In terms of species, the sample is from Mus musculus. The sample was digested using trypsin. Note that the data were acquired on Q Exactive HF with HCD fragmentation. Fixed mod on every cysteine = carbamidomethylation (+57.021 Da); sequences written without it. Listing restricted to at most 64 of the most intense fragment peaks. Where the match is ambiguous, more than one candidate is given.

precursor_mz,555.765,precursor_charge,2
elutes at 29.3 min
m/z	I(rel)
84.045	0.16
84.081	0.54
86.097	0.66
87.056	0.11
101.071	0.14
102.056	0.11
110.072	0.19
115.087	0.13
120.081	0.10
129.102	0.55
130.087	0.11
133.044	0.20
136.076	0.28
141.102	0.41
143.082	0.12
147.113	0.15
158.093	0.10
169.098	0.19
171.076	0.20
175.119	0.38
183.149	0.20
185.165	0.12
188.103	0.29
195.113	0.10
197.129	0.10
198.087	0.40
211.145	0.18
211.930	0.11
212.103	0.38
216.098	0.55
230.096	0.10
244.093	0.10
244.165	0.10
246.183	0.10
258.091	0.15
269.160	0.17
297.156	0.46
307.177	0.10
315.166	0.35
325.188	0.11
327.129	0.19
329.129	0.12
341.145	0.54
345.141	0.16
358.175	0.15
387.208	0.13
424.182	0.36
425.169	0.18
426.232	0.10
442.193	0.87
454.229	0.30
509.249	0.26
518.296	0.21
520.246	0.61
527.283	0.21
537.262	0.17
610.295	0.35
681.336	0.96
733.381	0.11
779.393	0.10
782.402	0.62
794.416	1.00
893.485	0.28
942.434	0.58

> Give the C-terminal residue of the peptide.
R = arginine.

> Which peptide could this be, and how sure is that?
* APCTYTLER (confidence 99%)

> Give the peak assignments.
m/z 175.12: y1
m/z 518.30: y4
m/z 782.40: y6
m/z 942.43: y7
m/z 520.25: y8(2+)
m/z 169.10: b2
m/z 329.13: b3
m/z 158.09: y1-NH3
m/z 141.10: a2
m/z 84.05: Imm-E-H2O
m/z 86.10: Imm-L/I
m/z 102.06: Imm-E
m/z 133.04: Imm-C(cam)
m/z 136.08: Imm-Y
Likely also present: NTVIATGGYGR (2+, m/z 554.79): b2 216.10, b3 315.17, y5 509.25, y6 610.30, y7 681.34, y8 794.42, y9 893.49